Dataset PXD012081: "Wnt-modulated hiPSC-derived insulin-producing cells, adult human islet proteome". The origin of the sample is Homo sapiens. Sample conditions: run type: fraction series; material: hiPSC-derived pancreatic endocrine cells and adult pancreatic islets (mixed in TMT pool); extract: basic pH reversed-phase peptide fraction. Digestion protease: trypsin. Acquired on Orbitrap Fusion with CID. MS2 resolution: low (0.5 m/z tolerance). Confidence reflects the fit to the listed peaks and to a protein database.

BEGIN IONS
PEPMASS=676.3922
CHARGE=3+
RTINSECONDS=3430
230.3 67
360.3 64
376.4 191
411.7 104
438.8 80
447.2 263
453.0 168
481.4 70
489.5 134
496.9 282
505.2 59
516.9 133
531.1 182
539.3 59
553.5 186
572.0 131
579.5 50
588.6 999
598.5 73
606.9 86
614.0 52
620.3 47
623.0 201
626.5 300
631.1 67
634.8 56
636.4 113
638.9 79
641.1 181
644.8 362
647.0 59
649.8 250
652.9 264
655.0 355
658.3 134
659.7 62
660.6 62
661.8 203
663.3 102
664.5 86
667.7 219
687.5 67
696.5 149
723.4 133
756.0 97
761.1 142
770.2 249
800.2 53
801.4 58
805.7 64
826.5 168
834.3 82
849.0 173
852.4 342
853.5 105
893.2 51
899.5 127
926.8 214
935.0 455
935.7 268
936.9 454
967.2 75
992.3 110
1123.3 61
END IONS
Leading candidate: (tmt)-TSK(tmt)EGVDESFIK(tmt) - high, 99%
Monoisotopic mass: 2026.1555 Da | Precursor mass error: -0.4 ppm | Share of listed intensity explained: 41% | Cleavages seen: 11 of 11 | Source protein: HEAT repeat-containing protein 1 (HEATR1, Q9H583)
Labelled peaks: y1 (376.4), y2 (489.5), y3 (636.4), y4 (723.4), y5 (852.4), y9^2 (626.5), y10^2 (805.7), y11^2 (849.0), b4^2 (453.0), b5^2 (481.4), b6^2 (531.1), b7^2 (588.6), b8^2 (652.9), b9^2 (696.5), b10^2 (770.2), b11^2 (826.5), y8-18^2 (553.5), b7-18^2 (579.5), b9-18^2 (687.5), b10-18^2 (761.1), y5 M+1 (853.5)